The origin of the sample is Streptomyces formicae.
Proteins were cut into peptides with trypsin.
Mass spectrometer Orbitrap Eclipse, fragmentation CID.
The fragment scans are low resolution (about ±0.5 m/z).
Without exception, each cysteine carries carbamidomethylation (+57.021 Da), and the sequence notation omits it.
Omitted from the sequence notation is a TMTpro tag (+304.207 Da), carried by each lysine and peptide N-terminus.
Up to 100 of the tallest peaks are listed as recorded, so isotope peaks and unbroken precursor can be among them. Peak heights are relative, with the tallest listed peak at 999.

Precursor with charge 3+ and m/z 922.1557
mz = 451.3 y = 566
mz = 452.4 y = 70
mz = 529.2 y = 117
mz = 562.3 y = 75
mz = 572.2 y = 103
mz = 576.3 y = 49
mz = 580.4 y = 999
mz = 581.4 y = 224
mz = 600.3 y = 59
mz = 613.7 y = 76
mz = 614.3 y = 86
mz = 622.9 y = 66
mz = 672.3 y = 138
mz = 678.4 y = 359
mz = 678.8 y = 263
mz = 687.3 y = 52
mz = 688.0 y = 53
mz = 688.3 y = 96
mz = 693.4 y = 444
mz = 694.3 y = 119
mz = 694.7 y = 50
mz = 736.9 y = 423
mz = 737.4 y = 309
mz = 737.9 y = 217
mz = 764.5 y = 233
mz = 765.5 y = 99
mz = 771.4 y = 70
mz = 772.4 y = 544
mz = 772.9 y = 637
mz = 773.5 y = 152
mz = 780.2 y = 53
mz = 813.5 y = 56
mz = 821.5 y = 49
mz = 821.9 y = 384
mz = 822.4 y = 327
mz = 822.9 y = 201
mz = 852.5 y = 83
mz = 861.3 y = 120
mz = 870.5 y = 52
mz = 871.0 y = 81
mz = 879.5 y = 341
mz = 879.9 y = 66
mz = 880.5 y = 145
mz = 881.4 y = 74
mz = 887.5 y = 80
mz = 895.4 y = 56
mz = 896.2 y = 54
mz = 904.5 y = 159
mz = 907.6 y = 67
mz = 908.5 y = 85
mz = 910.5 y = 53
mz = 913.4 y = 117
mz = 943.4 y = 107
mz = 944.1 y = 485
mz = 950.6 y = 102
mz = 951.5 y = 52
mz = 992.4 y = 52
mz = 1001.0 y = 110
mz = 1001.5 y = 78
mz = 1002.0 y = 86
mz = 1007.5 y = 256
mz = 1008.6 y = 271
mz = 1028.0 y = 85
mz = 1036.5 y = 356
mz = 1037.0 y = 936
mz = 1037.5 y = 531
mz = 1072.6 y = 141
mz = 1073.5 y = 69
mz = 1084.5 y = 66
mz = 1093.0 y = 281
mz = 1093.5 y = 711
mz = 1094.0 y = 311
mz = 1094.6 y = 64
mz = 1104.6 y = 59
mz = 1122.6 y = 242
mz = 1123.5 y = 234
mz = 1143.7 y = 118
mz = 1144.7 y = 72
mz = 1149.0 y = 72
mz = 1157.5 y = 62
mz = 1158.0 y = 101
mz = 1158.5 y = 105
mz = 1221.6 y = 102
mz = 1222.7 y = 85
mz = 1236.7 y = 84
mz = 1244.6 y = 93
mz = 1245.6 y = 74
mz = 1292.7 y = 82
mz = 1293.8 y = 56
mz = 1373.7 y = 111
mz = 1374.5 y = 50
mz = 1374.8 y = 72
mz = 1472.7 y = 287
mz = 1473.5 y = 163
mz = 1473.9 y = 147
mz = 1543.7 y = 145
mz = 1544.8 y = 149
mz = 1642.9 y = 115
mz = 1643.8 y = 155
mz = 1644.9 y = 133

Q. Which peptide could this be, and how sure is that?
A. SLAFEGYATEVAVDGADALEK - 99%

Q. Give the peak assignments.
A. 451.3: y1, 452.4: y1 13C, 576.3: b3, 580.4: y2, 581.4: y2 13C, 678.4: b10-H2O^2+, 693.4: y3, 694.3: y3 13C, 736.9: b11^2+, 764.5: y4, 765.5: y4 13C, 772.4: b12^2+, 821.9: b13^2+, 852.5: b5, 870.5: b14-H2O^2+, 879.5: y5, 908.5: b15^2+, 943.4: b16^2+, 950.6: y6, 951.5: y6 13C, 1001.0: b17^2+, 1007.5: y7, 1037.0: b18^2+, 1072.6: b7, 1073.5: b7 13C, 1093.5: b19^2+, 1104.6: y8-H2O, 1122.6: y8, 1143.7: b8, 1144.7: b8 13C, 1157.5: b20^2+, 1221.6: y9, 1222.7: y9 13C, 1244.6: b9, 1245.6: b9 13C, 1292.7: y10, 1293.8: y10 13C, 1373.7: b10, 1472.7: b11, 1473.5: b11 13C, 1543.7: b12, 1544.8: b12 13C, 1642.9: b13

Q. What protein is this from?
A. Two-component system response regulator (KY5_3797, A0A291QBI1), residues 33 to 53.

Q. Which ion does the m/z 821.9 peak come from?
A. For m/z 821.9, the assignment is b13^2+: the first 13 residues (SLAFEGYATEVAV), charge 2+.

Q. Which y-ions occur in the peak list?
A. y1, y2, y3, y4, y5, y6, y7, y8, y9 and y10.

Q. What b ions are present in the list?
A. b3, b5, b7, b8, b9, b10, b11, b12, b13, b15, b16, b17, b18, b19 and b20.